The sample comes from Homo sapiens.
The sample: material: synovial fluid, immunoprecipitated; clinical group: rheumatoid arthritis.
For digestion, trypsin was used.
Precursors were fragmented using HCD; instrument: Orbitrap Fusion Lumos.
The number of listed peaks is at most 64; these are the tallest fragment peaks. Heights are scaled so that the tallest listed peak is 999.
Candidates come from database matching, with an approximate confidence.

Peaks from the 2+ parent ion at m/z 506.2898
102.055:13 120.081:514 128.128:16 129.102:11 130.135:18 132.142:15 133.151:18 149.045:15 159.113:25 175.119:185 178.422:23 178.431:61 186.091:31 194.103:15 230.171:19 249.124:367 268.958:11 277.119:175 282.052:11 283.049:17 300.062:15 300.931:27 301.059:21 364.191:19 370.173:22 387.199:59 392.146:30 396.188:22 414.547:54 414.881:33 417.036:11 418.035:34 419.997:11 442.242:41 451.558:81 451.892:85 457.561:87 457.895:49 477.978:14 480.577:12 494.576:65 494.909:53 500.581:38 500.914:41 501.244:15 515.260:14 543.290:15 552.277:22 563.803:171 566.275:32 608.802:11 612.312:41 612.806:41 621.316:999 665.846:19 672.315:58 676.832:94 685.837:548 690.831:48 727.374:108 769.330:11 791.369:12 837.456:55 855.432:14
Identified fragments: {"y1 +R": 175.119, "y3 +PD": 387.199, "y5 +GV": 543.290, "y7 +PS": 727.374, "y7^2+": 364.191, "y8^2+ +R": 442.242, "b8": 837.456, "y3-17": 370.173, "y6-18": 612.312}
Proposed sequence: KRPSGVPDR (0.70) or something unlisted (0.30)